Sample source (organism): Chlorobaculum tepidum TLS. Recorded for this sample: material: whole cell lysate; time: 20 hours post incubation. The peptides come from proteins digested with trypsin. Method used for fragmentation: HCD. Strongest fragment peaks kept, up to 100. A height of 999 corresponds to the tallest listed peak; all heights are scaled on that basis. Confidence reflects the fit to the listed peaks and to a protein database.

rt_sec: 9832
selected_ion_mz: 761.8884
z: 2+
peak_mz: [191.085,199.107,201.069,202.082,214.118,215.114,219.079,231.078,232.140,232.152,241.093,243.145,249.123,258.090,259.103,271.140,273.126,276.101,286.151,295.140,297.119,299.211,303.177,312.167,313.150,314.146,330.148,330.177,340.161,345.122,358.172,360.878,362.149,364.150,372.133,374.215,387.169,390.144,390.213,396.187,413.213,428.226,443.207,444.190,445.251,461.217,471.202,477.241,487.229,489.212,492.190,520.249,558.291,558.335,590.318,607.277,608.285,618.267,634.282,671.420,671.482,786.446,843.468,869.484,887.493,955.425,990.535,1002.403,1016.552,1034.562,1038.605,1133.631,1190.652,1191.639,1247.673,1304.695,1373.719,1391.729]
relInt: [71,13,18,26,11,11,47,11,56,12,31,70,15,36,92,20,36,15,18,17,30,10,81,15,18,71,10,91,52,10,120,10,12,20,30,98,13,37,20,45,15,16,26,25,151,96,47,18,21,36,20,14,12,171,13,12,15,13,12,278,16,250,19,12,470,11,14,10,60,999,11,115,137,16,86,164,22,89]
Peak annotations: 191.085 is a2; 201.069 is b2-18; 202.082 is int. SGG; 214.118 is int. GGV; 215.114 is y2-17; 219.079 is b2; 232.140 is y2; 249.123 is int. FT; 258.090 is b3-18; 259.103 is int. SGGG; 271.140 is int. GGGV; 276.101 is b3; 286.151 is y3-17; 303.177 is y3; 362.149 is a5; 364.150 is int. FTD; 372.133 is b5-18; 374.215 is y4; 390.144 is b5; 428.226 is y5-17; 445.251 is y5; 461.217 is a6; 471.202 is b6-18; 489.212 is b6; 558.335 is y6; 618.267 is b7-18; 671.420 is y7; 786.446 is y8; 869.484 is y9-18; 887.493 is y9; 1016.552 is y10-18; 1034.562 is y10; 1133.631 is y11; 1190.652 is y12; 1247.673 is y13; 1304.695 is y14; 1373.719 is y15-18; 1391.729 is y15
Suggested sequence: MSGGGVFTDILAAAGR
P(correct): 0.99
Modifications: none
Molecular formula: C65H107N19O21S
Precursor mass error: +0.8 ppm
Intensity explained: 80%
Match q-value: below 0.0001
Source protein: Bacteriochlorophyll c-binding protein (csmA, P0A314)
Position in protein: 1-16
Protein's organism: Chlorobaculum tepidum
Neutral mass: 1521.762 Da
Stretches of unproven order: G15-R16